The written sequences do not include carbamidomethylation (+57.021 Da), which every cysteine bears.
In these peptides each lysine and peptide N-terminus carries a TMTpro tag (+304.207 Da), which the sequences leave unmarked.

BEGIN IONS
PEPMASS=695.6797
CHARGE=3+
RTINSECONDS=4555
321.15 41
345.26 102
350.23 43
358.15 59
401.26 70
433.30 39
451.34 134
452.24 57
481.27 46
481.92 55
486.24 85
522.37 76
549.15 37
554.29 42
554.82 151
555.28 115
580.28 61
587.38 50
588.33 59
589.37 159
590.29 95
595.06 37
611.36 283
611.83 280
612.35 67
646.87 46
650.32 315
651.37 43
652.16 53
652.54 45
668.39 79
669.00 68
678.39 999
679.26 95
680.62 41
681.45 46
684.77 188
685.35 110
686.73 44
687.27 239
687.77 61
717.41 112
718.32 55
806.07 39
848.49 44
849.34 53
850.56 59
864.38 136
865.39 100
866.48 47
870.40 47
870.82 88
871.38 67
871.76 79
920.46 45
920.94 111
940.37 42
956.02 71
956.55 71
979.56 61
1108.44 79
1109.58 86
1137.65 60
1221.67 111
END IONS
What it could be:
  EDTESLEIFQN[+0.9840]EVAR - fairly high, 85%
  EDTESLEIFQ[+0.9840]NEVAR - very low, 15%
Precursor mass error: -3.0 ppm
Share of listed intensity explained: 31%
Backbone bonds with an ion: 9 of 14
Protein match: Endoplasmic reticulum resident protein 44 (ERP44, Q9BS26)
Organism: Homo sapiens
Order taken from the database: E1-T3, E4-L6, N11-E12
Fragment ions for the leading candidate:
650.32,b3
611.36,b8++
684.77,b9++
589.37,y5
554.82,b7++
864.38,y7
717.41,y6
1221.67,b8
920.94,b13++
345.26,y3
870.82,b12++
956.02,b14++
979.56,b6
848.49,b5-H2O
651.37,b3 13C

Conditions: Sampled organism(s): Homo sapiens. The study examines changes in RNA-binding proteins in malignant pleural mesothelioma using orthogonal organic phase separation (OOPS). Interfaces (RNA-bound proteins) and inputs (total proteome) of three patient-derived mesothelioma cell lines and healthy primary control cells grown under standard conditions were TMT-multiplexed and analysed, with each deposited result covering all cell lines. The sample: material: cultured cells; mixed conditions: mesothelioma patient-derived cell lines 7T, 8T, 13T and healthy primary control cells. Digestion was done with trypsin. How were the spectra acquired? On Orbitrap Fusion Lumos, using CID. Fragments were measured at unit resolution, so match them within 0.5 m/z.